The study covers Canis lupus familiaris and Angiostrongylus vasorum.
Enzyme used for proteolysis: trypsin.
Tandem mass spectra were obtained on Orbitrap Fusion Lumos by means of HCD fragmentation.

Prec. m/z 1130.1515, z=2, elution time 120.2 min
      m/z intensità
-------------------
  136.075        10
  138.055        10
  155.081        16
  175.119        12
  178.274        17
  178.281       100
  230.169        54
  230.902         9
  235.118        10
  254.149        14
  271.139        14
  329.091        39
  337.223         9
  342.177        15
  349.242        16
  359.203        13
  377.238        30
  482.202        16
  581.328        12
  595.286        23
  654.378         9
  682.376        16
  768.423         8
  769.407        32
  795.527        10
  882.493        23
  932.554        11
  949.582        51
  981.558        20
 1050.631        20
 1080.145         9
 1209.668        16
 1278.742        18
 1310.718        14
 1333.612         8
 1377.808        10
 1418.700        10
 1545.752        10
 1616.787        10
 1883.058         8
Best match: [+229.1629]-FFGTSIVK[+100.0160]TPPGILLPSR, probability 90%
Mods: a TMT 6/10/11-plex tag on the N-terminus and succinylation on K8; Chemical formula: C104[13C]4H172N23[15N]O28; Error: +0.3 ppm; Bond coverage: 10 of 17; Protein: Fibrinogen alpha chain (FGA, A0A8I3NBI4); Measured neutral mass: 2258.288 Da; Order not shown by the fragments: F2-G3, P10-L15, P16-S17
Ions assigned: [(230.17, "tag ion"), (949.58, "y9"), (769.41, "b5"), (377.24, "b1"), (882.49, "b6"), (981.56, "b7"), (1050.63, "y10"), (1278.74, "y11"), (155.08, "int PG"), (682.38, "b4"), (349.24, "a1"), (1209.67, "b8"), (342.18, "y3-NH3"), (1310.72, "b9"), (359.20, "y3"), (175.12, "y1"), (581.33, "b3"), (932.55, "y9-NH3"), (1377.81, "y12"), (654.38, "a4"), (1883.06, "y17")]